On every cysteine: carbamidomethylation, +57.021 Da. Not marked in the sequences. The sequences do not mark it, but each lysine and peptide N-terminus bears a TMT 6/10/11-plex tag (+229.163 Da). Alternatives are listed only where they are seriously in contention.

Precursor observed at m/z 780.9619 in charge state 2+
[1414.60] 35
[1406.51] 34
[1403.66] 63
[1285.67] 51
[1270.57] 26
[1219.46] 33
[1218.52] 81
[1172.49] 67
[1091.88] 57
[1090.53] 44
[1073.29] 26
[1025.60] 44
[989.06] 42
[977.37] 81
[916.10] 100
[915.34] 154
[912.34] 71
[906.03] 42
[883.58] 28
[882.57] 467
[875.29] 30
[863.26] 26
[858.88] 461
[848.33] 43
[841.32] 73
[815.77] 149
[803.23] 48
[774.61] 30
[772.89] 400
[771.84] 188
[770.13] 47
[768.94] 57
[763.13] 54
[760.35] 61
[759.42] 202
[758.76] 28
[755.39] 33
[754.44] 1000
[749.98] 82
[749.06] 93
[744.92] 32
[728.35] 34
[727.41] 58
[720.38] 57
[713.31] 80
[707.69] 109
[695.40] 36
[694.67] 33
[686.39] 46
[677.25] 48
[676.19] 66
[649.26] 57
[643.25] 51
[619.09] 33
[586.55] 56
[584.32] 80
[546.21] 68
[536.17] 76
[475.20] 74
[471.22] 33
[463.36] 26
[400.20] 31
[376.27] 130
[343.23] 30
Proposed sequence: LGALEQALCK [almost certain]
Calculated mass: 1559.9111 Da
Matched intensity: 28%
Organism: Mus musculus
Neutral mass: 1559.909 Da
Fragment assignments:
b1: 343.23
y1: 376.27
b2: 400.20
b3: 471.22
y2: 536.17
b4: 584.32
y3: 649.26
b5-H2O: 695.40
b5: 713.31
y4: 720.38
precursor-H2O++: 771.84
precursor-NH3++: 772.89
b6: 841.32
y5: 848.33
b7: 912.34
y6: 977.37
b8: 1025.60
y7: 1090.53
y9: 1218.52
y9 13C: 1219.46

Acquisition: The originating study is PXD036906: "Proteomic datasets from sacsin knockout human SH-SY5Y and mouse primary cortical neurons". Derived from Mus musculus. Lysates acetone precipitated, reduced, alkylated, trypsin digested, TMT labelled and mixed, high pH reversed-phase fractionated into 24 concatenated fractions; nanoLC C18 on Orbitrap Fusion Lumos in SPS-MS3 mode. Digestion: trypsin. Fragmentation used: CID. Low-resolution MS/MS; allow 0.5 m/z on fragment masses.